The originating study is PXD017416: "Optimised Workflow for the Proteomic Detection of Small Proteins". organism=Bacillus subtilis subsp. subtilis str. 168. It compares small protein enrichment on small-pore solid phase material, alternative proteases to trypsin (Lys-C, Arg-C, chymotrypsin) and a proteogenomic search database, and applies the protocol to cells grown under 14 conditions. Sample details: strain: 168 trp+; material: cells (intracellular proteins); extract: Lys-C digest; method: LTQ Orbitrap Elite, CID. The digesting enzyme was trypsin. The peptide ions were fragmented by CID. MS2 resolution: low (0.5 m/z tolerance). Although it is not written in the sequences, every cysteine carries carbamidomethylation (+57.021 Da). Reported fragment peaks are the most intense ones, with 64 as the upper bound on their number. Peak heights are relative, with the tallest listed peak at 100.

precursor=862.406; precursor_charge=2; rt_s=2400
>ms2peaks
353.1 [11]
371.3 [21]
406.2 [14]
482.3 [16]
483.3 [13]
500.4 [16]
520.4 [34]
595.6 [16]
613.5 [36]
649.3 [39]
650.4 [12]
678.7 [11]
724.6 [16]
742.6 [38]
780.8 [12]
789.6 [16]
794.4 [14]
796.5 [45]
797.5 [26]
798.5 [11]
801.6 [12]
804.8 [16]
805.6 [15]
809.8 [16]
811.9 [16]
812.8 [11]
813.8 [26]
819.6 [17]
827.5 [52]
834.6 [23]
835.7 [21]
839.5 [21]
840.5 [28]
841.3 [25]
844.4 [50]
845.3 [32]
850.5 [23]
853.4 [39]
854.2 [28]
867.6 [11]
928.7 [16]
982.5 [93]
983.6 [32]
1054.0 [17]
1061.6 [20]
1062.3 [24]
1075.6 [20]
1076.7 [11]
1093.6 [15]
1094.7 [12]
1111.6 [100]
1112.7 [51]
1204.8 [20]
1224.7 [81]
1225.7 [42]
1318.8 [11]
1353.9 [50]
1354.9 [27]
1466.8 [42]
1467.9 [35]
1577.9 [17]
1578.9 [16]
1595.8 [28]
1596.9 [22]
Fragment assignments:
ion	m/z
y4	406.2
y5 +N	520.4
y6 +E	649.3
y7 +F	796.5
y8 +A	867.6
y9 +D	982.5
y10 +E	1111.6
y11 +L	1224.7
y12 +E	1353.9
y13 +I	1466.8
y14 +E	1595.8
b3 +KEI	371.3
b4 +E	500.4
b5 +L	613.5
b6 +E	742.6
b9 +DAF	1075.6
b10 +E	1204.8
b11 +N	1318.8
b14 +MGA	1577.9
y8-NH3	850.5
y10-H2O	1093.6
b4-H2O	482.3
b5-H2O	595.6
b6-H2O	724.6
b7-H2O	839.5
b7-NH3	840.5
b14^2 or y14-H2O^2	789.6
precursor-H2O^2	853.4
y6 isotope	650.4
y7 isotope	797.5
y9 isotope	983.6
b9 isotope	1076.7
y10-H2O isotope	1094.7
y10 isotope	1112.7
y11 isotope	1225.7
y12 isotope	1354.9
y13 isotope	1467.9
b14 isotope	1578.9
y14 isotope	1596.9
Assignment: KEIELEDAFENMGAK
Probability: 90%
Lower-ranked matches: -
Theoretical neutral mass: 1722.8135 Da
Matched intensity: 70%
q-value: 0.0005
Protein: Chaperonin GroEL (groEL, P28598)
Organism: Bacillus subtilis
Measured neutral mass: 1722.797 Da
Stretches of unproven order: M12-A14